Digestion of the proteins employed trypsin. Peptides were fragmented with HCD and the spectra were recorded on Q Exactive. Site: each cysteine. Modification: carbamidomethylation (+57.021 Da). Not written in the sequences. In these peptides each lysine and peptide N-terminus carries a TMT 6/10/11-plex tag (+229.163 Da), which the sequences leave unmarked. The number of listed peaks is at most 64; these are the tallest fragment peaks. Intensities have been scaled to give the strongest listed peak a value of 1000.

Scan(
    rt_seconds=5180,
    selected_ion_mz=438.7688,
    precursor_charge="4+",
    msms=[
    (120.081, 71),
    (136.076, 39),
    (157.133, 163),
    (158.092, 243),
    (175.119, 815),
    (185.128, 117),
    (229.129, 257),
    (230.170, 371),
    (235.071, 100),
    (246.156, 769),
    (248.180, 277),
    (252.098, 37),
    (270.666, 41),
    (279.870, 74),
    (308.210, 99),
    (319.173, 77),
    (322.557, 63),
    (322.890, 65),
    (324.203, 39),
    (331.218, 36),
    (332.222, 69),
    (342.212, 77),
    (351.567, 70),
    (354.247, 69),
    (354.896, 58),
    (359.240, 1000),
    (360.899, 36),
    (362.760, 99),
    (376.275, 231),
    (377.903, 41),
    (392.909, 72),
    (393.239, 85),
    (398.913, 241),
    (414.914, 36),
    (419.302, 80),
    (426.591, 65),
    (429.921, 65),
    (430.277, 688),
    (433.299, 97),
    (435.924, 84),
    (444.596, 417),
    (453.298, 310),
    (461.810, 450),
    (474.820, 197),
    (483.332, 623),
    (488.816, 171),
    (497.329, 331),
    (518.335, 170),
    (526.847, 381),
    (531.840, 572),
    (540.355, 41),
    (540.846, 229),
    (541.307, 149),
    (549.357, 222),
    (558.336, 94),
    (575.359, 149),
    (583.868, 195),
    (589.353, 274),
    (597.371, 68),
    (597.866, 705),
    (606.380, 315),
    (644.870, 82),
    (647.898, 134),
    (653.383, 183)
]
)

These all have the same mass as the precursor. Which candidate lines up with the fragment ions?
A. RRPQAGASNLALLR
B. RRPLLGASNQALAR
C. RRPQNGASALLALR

B fits best. Number of matched b and y ions: 1 for A, 13 for B and 2 for C.

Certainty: 0.99
Assignments: internal-AL-CO = 157.133, y(1)-NH3 = 158.092, y(1) = 175.119, internal-AL = 185.128, y(2)-NH3 = 229.129, intact tag = 230.170, y(2) = 246.156, b(6)³⁺ = 308.210, y(3)-NH3 = 342.212, y(3) = 359.240, b(8)³⁺ = 360.899, b(9)³⁺ = 398.913, y(4) = 430.277, b(5)²⁺ = 433.299, b(6)-NH3²⁺ = 453.298, b(6)²⁺ = 461.810, b(7)-NH3²⁺ = 488.816, b(7)²⁺ = 497.329, b(8)-H2O²⁺ = 531.840, b(8)²⁺ = 540.846, y(5)-NH3 = 541.307, y(5) = 558.336, b(9)-NH3²⁺ = 589.353, b(9)²⁺ = 597.866, b(10)-NH3²⁺ = 653.383